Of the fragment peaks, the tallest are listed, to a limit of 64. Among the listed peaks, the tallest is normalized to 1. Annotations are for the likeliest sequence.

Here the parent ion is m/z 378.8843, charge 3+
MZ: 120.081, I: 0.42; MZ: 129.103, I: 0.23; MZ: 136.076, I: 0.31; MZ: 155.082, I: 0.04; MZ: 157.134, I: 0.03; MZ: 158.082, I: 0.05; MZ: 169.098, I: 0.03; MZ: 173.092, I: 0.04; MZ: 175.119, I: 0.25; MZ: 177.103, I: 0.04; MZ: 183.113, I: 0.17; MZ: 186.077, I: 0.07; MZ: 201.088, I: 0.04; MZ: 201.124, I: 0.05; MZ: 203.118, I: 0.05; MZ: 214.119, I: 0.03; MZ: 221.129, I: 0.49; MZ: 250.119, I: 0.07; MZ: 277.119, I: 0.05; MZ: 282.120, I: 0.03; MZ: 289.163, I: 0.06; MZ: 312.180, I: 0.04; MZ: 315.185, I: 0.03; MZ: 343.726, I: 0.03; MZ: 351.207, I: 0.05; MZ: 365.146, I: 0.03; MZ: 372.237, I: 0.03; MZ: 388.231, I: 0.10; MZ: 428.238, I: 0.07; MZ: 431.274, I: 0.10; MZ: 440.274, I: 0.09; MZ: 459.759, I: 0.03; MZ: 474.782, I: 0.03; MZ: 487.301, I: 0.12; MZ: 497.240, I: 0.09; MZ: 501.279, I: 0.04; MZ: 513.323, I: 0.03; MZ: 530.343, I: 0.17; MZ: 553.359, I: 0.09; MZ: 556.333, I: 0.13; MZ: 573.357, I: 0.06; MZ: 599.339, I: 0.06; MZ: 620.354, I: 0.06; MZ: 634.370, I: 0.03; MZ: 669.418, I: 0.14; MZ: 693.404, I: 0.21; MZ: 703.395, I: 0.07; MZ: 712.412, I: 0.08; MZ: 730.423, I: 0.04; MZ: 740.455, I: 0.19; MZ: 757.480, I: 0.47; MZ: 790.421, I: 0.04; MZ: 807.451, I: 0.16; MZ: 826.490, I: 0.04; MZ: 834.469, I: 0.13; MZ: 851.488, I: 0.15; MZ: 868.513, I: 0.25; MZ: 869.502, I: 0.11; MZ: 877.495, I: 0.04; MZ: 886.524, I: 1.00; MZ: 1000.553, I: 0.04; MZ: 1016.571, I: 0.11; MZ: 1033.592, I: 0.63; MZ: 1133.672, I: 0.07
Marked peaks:
  175.119 y1+
  289.163 y2+
  573.357 y4+
  343.726 y5++
  757.480 y6+
  886.524 y7+
  1033.592 y8+
  428.238 y3-NH3+
  556.333 y4-NH3+
  669.418 y5-NH3+
  740.455 y6-NH3+
  868.513 y7-H2O+
  869.502 y7-NH3+
  1016.571 y8-NH3+
  221.129 a2+
  173.092 internal EA-CO
  201.088 internal EA
  277.119 internal FE
  120.081 imm. F
Rank 1: TFEALKRNR [very high, 99%]
Explained intensity: 57% | Cleavages seen: 7 of 8 | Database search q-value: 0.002 | Protein: RNA-binding protein 12 (RBM12, Q9NTZ6) | Location: 356-364 | Taxon: Homo sapiens

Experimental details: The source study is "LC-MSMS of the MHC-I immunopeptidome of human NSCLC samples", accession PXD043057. Biological source: Homo sapiens. Conditions of this sample: material: lung tumor tissue; clinical group: non-small cell lung carcinoma; extract: MHC class I immunoprecipitation (W6/32), eluted peptides. Enzyme field: none; sample not digested. Mass spectrometer used: orbitrap.